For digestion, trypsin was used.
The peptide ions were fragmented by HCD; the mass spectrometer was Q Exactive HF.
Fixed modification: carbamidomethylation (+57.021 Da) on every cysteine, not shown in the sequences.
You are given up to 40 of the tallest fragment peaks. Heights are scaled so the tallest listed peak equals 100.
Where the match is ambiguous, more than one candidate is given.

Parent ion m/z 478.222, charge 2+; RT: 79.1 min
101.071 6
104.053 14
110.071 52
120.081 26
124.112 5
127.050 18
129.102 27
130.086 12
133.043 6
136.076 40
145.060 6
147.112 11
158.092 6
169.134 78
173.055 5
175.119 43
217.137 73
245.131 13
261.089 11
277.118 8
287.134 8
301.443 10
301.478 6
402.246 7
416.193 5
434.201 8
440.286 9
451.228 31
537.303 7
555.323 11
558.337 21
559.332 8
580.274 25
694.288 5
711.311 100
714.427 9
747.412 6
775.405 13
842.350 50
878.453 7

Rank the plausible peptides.
  IMMEFER (prob. 0.99)

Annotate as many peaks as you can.
  104.053 immonium M
  120.081 immonium F
  158.092 y1-NH3
  175.119 y1
  217.137 a2
  245.131 b2
  261.089 int(ME)
  277.118 int(EF)
  287.134 y2-NH3
  434.201 y3-NH3
  451.228 y3
  580.274 y4
  694.288 y5-NH3
  711.311 y5
  842.350 y6

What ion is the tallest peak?
Identity of m/z 711.311: y5 - the last 5 residues (MEFER), charge 1+.